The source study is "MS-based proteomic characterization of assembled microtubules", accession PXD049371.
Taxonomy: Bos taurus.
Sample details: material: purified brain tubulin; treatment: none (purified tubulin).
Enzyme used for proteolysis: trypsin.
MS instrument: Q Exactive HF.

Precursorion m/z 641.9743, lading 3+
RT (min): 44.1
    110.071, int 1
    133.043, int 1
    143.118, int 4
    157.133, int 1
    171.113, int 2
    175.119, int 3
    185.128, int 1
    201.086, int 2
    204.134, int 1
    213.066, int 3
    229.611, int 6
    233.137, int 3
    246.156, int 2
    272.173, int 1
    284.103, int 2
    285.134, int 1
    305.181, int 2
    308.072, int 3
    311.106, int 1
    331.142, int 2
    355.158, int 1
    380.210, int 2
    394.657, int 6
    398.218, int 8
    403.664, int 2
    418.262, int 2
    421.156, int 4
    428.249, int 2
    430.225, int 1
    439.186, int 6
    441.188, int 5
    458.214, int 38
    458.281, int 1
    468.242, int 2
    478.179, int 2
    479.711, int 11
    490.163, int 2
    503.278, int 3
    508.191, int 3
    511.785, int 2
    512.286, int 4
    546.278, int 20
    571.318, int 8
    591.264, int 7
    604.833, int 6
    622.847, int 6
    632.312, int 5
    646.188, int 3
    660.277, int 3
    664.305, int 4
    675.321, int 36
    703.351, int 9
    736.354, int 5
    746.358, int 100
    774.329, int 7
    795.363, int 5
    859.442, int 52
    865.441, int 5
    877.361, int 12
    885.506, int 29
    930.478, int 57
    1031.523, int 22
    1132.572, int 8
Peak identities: no assignments
Interpretation: not identified
Measured neutral mass: 1922.901 Da